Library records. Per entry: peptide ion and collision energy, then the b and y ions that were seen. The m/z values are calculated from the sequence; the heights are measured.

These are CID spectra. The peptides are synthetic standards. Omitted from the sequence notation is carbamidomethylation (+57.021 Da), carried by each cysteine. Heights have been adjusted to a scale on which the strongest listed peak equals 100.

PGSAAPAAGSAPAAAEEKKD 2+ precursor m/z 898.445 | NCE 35
(262.1397, 2) y2, (313.1506, 4) b4, (384.1878, 12) b5, (390.2347, 9) y3, (481.2405, 2) b6
(515.2642, 2) y10++, (519.2773, 7) y4, (552.2776, 8) b7, (587.2910, 2) y12++, (623.3148, 15) b8
(648.3199, 9) y5, (658.3281, 2) y14++, (680.3362, 3) b9, (706.8544, 79) y15++, (719.3570, 16) y6
(742.3730, 23) y16++, (767.3682, 6) b10, (767.8784, 5) b18++, (790.3941, 10) y7, (821.4076, 6) y18++
(831.9259, 71) b19++, (838.4053, 19) b11, (849.9183, 1) y19++, (861.4312, 3) y8, (958.4840, 61) y9
(1006.4952, 6) b13, (1029.5211, 17) y10, (1077.5323, 10) b14, (1116.5531, 15) y11, (1148.5695, 8) b15
(1173.5746, 44) y12, (1244.6117, 22) y13, (1277.6121, 13) b16, (1315.6488, 6) y14, (1406.6547, 18) b17
(1412.7015, 100) y15, (1483.7388, 5) y16, (1534.7496, 10) b18

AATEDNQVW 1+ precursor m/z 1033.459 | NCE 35
(488.1987, 3) b5, (546.2671, 2) y4, (602.2416, 6) b6, (661.2940, 2) y5, (730.3002, 31) b7
(790.3366, 2) y6, (829.3687, 100) b8, (891.3843, 9) y7

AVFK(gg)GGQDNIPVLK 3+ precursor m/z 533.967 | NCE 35
(171.1128, 3) b2, (318.1812, 1) b3, (456.3181, 7) y4, (520.7904, 5) y10++, (560.3191, 3) b4
(572.7909, 2) b10++, (641.8593, 9) y11++, (683.4450, 1) y6, (715.3936, 100) y12++, (727.3936, 1) b13++
(798.4720, 1) y7

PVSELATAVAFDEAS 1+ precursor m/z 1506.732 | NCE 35
(526.2871, 10) b5, (597.3243, 16) b6, (639.2620, 1) y6, (698.3719, 8) b7, (738.3304, 1) y7
(769.4091, 32) b8, (809.3676, 3) y8, (868.4775, 53) b9, (910.4153, 4) y9, (939.5146, 43) b10
(981.4524, 5) y10, (1086.5830, 36) b11, (1094.5364, 4) y11, (1201.6100, 41) b12, (1223.5790, 2) y12
(1310.6111, 2) y13, (1330.6525, 52) b13, (1401.6897, 100) b14